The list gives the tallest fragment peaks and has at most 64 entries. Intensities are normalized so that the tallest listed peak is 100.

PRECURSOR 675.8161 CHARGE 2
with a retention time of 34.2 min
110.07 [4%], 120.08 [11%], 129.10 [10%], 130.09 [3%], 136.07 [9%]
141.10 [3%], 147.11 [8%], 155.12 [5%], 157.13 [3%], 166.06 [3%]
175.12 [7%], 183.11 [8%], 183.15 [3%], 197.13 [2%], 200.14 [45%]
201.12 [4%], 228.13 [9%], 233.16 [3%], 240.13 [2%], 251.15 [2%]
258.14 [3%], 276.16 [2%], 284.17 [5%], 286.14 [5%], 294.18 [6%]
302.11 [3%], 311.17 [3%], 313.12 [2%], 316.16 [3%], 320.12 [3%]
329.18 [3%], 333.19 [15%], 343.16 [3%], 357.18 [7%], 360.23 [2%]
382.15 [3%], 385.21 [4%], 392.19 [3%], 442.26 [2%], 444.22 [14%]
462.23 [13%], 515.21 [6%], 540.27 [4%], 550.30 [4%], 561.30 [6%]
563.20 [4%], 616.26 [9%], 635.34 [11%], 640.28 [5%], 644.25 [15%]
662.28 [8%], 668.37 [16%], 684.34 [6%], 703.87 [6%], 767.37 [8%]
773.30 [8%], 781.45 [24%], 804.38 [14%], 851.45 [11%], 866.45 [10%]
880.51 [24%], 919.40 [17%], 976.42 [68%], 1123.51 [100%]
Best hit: NIFGDENVEWK (99%)
Chemical formula: C61H87N15O20
Mass error: -5.6 ppm
Share of listed intensity explained: 55%
Cleavages seen: 8 of 10
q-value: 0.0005
Protein: Aspartate aminotransferase (PPAR00522_LOCUS18601, A0A7S0YPE3)
Protein positions: 182-192
Neutral mass: 1349.618 Da
Order not fixed by the main ion series: N1-I2, E6-N7
Peaks accounted for: Imm-F (120.08), y_1-H2O (129.10), y_1-NH3 (130.09), y_1 (147.11), a_2 (200.14), b_2 (228.13), y_2-NH3 (316.16), int FGD (320.12), y_2 (333.19), int ENV (343.16), y_3-H2O (444.22), y_3 (462.23), y_4 (561.30), b_7-NH3 (773.30), y_6 (804.38), y_7 (919.40), y_8 (976.42), y_9 (1123.51)

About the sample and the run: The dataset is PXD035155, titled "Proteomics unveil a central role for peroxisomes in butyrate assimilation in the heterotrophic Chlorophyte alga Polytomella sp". Sample from Polytomella sp. SAG 198.80. Digest: trypsin. Which instrument? Q Exactive HF.